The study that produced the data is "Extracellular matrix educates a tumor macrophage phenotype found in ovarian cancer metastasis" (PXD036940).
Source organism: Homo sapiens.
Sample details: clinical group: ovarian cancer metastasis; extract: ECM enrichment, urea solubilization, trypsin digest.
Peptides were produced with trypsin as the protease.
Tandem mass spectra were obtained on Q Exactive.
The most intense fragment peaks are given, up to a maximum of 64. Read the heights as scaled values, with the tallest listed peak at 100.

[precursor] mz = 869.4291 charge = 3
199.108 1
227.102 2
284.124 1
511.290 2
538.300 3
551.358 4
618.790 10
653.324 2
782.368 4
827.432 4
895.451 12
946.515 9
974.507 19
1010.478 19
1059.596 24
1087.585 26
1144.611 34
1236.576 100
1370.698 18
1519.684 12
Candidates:
  SRPQTGLSFLGPEPEDLEDLYSR	90%
Mods: none
Precursor mass error: -0.2 ppm
Cleavages seen: 10 of 22
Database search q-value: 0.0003
Organism: Homo sapiens
Neutral mass: 2605.265 Da
Peptide ends: one end was not made by the enzyme
Order not shown by the fragments: S1-S8, P12-E13, P14-E15, L20-R23
Peak identities:
ion	m/z
internal-PE-CO	199.108
internal-PE	227.102
internal-GPE	284.124
y4	538.300
y10++	618.790
y5	653.324
y6	782.368
b8	827.432
y7	895.451
a9	946.515
b9	974.507
y8	1010.478
a10	1059.596
b10	1087.585
b11	1144.611
y10	1236.576
b13	1370.698
y13	1519.684